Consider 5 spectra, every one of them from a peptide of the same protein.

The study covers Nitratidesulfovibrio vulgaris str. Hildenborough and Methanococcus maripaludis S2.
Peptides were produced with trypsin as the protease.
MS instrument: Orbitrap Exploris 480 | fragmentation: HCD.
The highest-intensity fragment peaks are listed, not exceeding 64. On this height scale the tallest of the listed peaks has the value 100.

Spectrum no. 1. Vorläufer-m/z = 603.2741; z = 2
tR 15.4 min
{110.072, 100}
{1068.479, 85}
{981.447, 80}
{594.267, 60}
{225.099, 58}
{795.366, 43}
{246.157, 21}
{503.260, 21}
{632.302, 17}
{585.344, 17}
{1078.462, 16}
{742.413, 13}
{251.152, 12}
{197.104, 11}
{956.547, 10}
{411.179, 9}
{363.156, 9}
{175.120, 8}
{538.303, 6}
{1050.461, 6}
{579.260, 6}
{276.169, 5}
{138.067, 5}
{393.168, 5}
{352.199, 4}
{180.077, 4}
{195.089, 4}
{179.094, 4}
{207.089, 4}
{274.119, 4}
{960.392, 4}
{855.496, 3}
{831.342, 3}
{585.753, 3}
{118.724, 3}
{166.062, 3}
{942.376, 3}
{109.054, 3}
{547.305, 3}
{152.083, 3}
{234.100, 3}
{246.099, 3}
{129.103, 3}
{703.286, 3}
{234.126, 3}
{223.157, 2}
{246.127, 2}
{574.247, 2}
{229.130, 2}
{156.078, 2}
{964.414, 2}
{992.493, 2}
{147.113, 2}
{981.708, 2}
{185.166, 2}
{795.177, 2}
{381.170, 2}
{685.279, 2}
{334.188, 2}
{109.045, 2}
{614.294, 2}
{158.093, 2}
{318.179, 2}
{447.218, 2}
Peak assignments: immonium H at 110.072 | y9 at 1068.479 | y8 at 981.447 | prec-18^2 at 594.267 | b2 at 225.099 | y7 at 795.366 | y2 at 246.157 | y5 at 503.260 | y6 at 632.302 | a2 at 197.104 | b3 at 411.179 | y1 at 175.120 | y9-18 at 1050.461 | b3-18 at 393.168 | b2-18 at 207.089 | internal-SW at 274.119 | b8 at 960.392 | b7 at 831.342 | b8-18 at 942.376 | b5 at 703.286 | internal-SW-28 at 246.127 | b4 at 574.247 | y2-17 at 229.130 | y8-17 at 964.414 | b5-18 at 685.279 | y6-18 at 614.294 | y1-17 at 158.093
Top candidate: HSWYEGAEAR
Posterior probability: 0.99
Likely also present: LHTLPVVENGK (2+, m/z 603.85): y1 at 147.113 | b2 at 251.152 | y3 at 318.179 | b3 at 352.199 | y4 at 447.218 | y7 at 742.413 | y8 at 855.496 | y9 at 956.547

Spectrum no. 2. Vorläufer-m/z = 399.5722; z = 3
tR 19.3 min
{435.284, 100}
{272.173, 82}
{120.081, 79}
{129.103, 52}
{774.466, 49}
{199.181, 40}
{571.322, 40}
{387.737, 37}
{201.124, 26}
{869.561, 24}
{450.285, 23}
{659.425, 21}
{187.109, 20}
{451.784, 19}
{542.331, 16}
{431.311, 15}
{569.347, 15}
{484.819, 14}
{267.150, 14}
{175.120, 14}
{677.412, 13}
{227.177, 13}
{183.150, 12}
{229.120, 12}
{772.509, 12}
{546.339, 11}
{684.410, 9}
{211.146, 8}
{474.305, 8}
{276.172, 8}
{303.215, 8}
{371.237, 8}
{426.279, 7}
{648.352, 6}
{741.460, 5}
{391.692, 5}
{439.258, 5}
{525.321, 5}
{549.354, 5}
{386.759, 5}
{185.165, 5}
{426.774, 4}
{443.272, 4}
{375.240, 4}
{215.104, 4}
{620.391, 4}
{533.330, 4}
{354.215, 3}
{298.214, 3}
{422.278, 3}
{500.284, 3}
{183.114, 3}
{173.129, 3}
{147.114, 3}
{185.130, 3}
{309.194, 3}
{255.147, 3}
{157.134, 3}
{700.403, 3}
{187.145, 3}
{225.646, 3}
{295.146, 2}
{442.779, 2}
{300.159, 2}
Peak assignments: immonium F at 120.081 | y7 at 774.466 | y7^2 at 387.737 | y3 at 450.285 | y8^2 at 451.784 | a2 at 267.150 | y1 at 175.120 | y6 at 677.412 | y2 at 303.215 | b6 at 648.352 | y9^2 at 525.321 | y4 at 549.354 | y8-17^2 at 443.272 | internal-VFK at 375.240 | y5 at 620.391 | internal-KPGA at 354.215 | y3^2 at 225.646 | b2 at 295.146
Top candidate: FFKPGAVFKR
Posterior probability: 0.99
Likely also present: IDVPLIDKRK (3+, m/z 399.59): y1 at 147.114 | b2 at 229.120 | y3 at 431.311 | y4 at 546.339 | y5 at 659.425 | y6 at 772.509 | y7 at 869.561

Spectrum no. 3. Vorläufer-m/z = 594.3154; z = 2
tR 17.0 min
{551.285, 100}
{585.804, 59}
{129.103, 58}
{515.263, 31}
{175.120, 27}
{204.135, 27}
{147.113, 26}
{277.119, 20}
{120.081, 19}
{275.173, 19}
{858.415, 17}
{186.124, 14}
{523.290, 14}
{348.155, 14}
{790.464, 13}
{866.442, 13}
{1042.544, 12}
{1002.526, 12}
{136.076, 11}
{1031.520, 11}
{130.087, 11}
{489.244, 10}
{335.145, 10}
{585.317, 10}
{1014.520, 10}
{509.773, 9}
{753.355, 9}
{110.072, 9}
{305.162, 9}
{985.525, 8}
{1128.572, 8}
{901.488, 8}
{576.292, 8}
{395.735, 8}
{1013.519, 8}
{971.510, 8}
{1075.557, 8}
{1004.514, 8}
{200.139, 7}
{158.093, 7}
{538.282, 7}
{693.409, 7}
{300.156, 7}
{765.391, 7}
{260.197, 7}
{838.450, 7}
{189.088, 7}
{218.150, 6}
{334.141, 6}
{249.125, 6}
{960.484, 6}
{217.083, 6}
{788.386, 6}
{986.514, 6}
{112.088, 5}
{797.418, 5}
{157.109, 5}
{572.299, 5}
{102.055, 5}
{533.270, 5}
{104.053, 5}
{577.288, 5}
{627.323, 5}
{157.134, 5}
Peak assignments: prec-17^2 at 585.804 | y1 at 175.120 | immonium F at 120.081 | b8 at 866.442 | immonium Y at 136.076 | y9 at 1031.520 | b9 M+1 at 1014.520 | b7 at 753.355 | y2-17 at 305.162 | b9 at 1013.519 | y1-17 at 158.093 | a8 at 838.450 | y8 at 960.484 | immonium R-17 at 112.088 | y7 at 797.418 | y1-18 at 157.109
Top candidate: RAYSSSTLFR
Posterior probability: 0.99

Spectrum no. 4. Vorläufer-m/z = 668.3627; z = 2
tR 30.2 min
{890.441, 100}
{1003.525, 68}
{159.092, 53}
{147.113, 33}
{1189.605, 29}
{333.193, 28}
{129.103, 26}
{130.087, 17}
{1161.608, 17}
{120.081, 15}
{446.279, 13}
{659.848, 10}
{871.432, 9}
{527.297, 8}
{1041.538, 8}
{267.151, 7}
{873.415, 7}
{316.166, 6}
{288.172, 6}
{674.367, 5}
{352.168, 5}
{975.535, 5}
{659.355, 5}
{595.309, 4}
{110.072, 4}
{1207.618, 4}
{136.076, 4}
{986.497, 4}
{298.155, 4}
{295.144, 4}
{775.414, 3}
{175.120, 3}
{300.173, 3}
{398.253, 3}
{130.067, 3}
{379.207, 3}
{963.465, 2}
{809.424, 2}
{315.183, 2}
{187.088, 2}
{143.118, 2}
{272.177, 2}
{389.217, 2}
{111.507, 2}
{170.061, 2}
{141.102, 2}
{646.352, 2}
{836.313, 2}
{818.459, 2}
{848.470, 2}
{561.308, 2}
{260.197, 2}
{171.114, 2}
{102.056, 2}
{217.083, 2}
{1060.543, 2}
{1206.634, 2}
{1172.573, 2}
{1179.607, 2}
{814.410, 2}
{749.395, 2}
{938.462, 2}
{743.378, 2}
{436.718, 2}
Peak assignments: b7 at 890.441 | b8 at 1003.525 | immonium W at 159.092 | y1 at 147.113 | b9 at 1189.605 | y2 at 333.193 | y1-18 at 129.103 | y1-17 at 130.087 | y9-18 at 1161.608 | immonium F at 120.081 | y3 at 446.279 | prec-17^2 at 659.848 | b4 at 527.297 | b7-17 at 873.415 | y2-17 at 316.166 | b5 at 674.367 | a8 at 975.535 | prec-18^2 at 659.355 | b9^2 at 595.309 | b8-17 at 986.497 | b6 at 775.414 | internal-LW at 300.173 | b3 at 398.253 | b6-18^2 at 379.207 | y6 at 809.424 | y2-18 at 315.183 | internal-LW-28 at 272.177 | y4 at 561.308 | immonium E at 102.056 | internal-TD at 217.083 | b9-17 at 1172.573 | y9 at 1179.607 | y7 at 938.462 | b7-18^2 at 436.718
Top candidate: RIQEFTDLWK
Posterior probability: 0.99

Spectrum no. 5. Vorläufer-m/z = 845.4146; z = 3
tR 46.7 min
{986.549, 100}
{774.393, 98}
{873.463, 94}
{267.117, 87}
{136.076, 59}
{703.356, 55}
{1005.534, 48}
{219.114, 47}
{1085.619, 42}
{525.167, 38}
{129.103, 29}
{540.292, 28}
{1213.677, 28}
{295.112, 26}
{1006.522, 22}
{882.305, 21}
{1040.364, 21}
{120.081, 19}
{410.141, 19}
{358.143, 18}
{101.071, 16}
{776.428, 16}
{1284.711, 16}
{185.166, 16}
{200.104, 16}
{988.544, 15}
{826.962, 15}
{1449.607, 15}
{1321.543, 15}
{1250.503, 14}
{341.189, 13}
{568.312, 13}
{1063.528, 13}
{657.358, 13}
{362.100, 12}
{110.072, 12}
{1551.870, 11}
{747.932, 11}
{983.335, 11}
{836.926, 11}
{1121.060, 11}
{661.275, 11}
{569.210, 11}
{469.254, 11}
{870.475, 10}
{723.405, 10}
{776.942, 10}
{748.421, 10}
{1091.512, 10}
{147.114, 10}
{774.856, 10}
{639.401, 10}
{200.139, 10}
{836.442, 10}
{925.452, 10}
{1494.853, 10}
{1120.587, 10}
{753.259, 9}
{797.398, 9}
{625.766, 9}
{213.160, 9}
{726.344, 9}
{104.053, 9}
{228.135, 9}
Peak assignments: y9 at 986.549 | y7 at 774.393 | y8 at 873.463 | a2 at 267.117 | immonium Y at 136.076 | y6 at 703.356 | y19^2 at 1005.534 | y10 at 1085.619 | b4 at 525.167 | y1-18 at 129.103 | y5 at 540.292 | y11 at 1213.677 | b2 at 295.112 | b7 at 882.305 | b9 at 1040.364 | b3 at 410.141 | internal-PME at 358.143 | immonium Q at 101.071 | y12 at 1284.711 | internal-VL-28 at 185.166 | internal-AQ at 200.104 | y16^2 at 826.962 | b13 at 1449.607 | b12 at 1321.543 | b11 at 1250.503 | internal-MDD at 362.100 | immonium H at 110.072 | y15 at 1551.870 | y14^2 at 747.932 | y4 at 469.254 | y1 at 147.114 | internal-QV-28 at 200.139 | y14 at 1494.853 | b6 at 753.259 | internal-VL at 213.160 | immonium M at 104.053 | internal-QV at 228.135
Top candidate: YMDDPMETGPLAQVLVAYAQGHK
Posterior probability: 0.99

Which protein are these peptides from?
Periplasmic [NiFe] hydrogenase large subunit (hynA-1, Q72AS0, Nitratidesulfovibrio vulgaris).

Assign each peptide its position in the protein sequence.
RAYSSSTLFR (49-58), RIQEFTDLWK (253-262), FFKPGAVFKR (312-321), HSWYEGAEAR (340-349), YMDDPMETGPLAQVLVAYAQGHK (377-399).

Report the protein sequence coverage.
Sequence coverage: 63/566 residues, 11%.